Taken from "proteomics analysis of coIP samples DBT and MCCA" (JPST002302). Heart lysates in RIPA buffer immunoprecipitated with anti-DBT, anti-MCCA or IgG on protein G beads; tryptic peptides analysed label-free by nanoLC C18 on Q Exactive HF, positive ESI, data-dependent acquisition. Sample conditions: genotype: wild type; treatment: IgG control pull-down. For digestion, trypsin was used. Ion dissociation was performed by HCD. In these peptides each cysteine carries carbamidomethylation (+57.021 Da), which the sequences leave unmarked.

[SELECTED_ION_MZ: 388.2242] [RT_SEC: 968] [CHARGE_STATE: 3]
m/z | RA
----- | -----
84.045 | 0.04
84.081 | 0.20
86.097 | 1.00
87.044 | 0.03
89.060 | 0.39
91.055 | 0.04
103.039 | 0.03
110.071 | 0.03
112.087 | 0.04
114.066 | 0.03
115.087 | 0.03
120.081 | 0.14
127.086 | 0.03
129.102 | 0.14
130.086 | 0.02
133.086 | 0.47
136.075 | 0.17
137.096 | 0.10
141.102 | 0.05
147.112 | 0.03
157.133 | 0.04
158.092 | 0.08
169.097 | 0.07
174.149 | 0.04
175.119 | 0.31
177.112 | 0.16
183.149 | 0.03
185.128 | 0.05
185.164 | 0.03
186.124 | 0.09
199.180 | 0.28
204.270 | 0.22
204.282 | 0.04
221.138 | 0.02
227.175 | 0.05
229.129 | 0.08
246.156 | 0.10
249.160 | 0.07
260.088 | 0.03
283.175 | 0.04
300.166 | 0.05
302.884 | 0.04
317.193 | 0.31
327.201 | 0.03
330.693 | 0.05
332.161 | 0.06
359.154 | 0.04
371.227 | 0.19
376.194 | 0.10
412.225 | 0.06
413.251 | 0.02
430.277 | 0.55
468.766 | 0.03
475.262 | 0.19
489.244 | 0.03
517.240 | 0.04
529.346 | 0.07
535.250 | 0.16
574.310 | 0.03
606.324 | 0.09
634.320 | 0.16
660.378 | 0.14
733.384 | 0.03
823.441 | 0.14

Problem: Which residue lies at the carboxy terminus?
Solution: Arginine (R).

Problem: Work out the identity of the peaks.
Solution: 175.119 y1 +R, 246.156 y2 +A, 317.193 y3 +A, 430.277 y4 +L, 529.346 y5 +V, 535.250 b5, 634.320 b6 +V, 733.384 b7 +V, 158.092 y1-NH3, 229.129 y2-NH3, 300.166 y3-NH3, 413.251 y4-NH3, 517.240 b5-H2O, 606.324 a6, 157.133 int LA-CO, 185.128 int LA, 260.088 int SGD, 359.154 int SGDV, 84.081 Imm-K-NH3, 86.097 Imm-L/I, 112.087 Imm-R-NH3, 120.081 Imm-F

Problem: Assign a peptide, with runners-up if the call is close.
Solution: KFSGDVVLAAR
Conf.: almost certain, 99%

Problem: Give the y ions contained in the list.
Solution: y1, y2, y3, y4 and y5.